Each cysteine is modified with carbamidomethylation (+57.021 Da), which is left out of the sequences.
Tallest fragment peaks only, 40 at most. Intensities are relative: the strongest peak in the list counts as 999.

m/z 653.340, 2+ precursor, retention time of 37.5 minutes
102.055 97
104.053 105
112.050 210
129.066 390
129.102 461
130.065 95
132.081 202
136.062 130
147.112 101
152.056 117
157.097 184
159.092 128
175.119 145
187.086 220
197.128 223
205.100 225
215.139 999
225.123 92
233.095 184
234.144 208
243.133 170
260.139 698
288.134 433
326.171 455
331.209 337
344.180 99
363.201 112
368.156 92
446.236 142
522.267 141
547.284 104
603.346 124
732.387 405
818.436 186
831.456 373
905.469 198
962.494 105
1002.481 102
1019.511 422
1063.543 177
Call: EITMVEQQISK
Conf.: 99%
Other possibilities: none close
Modifications: none; Monoisotopic mass: 1304.6646 Da; Explained intensity: 42%; Cleavages seen: 7 of 10; Protein match: Nuclear receptor corepressor 2 (NCOR2, Q9Y618); Order not fixed by the main ion series: E1-I2, Q7-I9
Fragment matches: 102.055 -> a1 | 104.053 -> Imm-M | 129.102 -> y1-H2O | 147.112 -> y1 | 215.139 -> a2 | 225.123 -> b2-H2O | 234.144 -> y2 | 243.133 -> b2 | 326.171 -> b3-H2O | 344.180 -> b3 | 603.346 -> y5 | 732.387 -> y6 | 831.456 -> y7 | 962.494 -> y8 | 1063.543 -> y9

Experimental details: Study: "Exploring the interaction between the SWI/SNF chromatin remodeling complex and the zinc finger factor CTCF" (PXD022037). The material is from Homo sapiens. Affinity purification mass spectrometry of CTCF immunoprecipitates from a Wilms tumour cell line overexpressing CTCF, to map co-associated SWI/SNF chromatin remodeling complex subunits. Lysates were treated with or without Benzonase to remove DNA/RNA-mediated associations, and an IgG immunoprecipitation served as negative control. Experimental condition: strain: WiT49; material: cell lysate immunoprecipitate; genotype: CTCF overexpression; treatment: anti-CTCF immunoprecipitation; lysate pretreatment: none. The protease here was trypsin. MS2 spectra: HCD, acquired on Q Exactive HF.